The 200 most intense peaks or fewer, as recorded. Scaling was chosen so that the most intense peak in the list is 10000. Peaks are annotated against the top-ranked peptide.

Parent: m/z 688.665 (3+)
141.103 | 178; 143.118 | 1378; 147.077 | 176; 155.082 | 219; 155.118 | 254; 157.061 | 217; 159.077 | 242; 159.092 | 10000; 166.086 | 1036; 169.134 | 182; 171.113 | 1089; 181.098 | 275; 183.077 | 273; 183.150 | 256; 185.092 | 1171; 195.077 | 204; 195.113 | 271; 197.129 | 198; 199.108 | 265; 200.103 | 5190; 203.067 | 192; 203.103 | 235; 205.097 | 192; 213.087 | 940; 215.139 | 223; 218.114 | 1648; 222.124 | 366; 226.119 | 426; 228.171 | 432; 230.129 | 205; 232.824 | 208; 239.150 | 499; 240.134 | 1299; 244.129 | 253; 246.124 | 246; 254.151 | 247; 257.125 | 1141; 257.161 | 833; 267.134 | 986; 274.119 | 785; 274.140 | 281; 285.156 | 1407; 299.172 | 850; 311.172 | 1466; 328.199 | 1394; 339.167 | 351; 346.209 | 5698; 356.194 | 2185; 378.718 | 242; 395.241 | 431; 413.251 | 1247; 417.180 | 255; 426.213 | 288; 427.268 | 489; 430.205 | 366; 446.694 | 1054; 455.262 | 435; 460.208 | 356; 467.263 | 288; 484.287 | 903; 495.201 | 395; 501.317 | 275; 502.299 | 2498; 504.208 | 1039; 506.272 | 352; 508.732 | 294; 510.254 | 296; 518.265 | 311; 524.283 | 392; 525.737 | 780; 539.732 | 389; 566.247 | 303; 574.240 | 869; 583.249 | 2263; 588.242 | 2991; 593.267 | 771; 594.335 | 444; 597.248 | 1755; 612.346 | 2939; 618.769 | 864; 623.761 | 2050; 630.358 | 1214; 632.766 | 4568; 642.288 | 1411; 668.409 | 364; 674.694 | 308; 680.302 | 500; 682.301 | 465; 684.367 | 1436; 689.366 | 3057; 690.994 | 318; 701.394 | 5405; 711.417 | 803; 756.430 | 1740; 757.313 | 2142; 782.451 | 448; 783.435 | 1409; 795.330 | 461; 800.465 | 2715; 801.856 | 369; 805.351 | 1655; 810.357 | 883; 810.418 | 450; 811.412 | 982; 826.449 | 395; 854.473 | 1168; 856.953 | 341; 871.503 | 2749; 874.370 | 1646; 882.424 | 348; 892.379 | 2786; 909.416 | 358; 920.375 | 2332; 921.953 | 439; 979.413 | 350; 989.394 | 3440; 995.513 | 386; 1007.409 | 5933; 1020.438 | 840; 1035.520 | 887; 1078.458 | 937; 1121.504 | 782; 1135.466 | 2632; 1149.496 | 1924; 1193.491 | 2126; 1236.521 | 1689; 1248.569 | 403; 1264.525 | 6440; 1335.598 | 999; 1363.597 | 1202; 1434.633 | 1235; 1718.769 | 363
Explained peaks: 159.092 -> immonium W | 1264.525 -> b11 | 1007.409 -> b9 | 346.209 -> y3 | 701.394 -> y7 | 200.103 -> y2-H2O | 632.766 -> b11^2 | 989.394 -> b9-H2O | 588.242 -> b10-H2O^2 | 892.379 -> a8 | 871.503 -> y9 | 800.465 -> y8 | 502.299 -> y5 | 920.375 -> b8 | 356.194 -> int VAQG | 757.313 -> b7 | 1193.491 -> b10 | 623.761 -> b11-H2O^2 | 597.248 -> b10^2 | 218.114 -> y2 | 684.367 -> y7-NH3 | 642.288 -> int PDSRGE | 783.435 -> y8-NH3 | 285.156 -> int QGV | 328.199 -> y3-H2O | 143.118 -> int AV-CO | 413.251 -> int QGVK | 1434.633 -> b13 | 630.358 -> y6 | 1363.597 -> b12 | 185.092 -> a2 | 854.473 -> y9-NH3 | 257.125 -> int AQG | 171.113 -> int AV | 504.208 -> b9^2 | 1335.598 -> a12 | 213.087 -> b2 | 810.357 -> b15^2 | 299.172 -> int VAQ | 257.161 -> int KQ | 274.119 -> int SW | 427.268 -> y4-H2O | 682.301 -> b12^2 | 228.171 -> int VK | 495.201 -> b9-H2O^2 | 430.205 -> int SRGE | 1718.769 -> b16 | 979.413 -> a9 | 246.124 -> int SW-CO | 195.077 -> b2-H2O | 203.067 -> int DS
Assignment: DPDSRGEYSWAVAQGVKQA, 0.99
Molecular formula: C89H134N26O31; Monoisotopic mass: 2062.9708 Da; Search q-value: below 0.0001; Taxon: Mus musculus

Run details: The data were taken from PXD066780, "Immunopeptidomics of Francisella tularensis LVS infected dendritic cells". Enzyme: none (no digestion step). Mass spectrometer used: Q Exactive.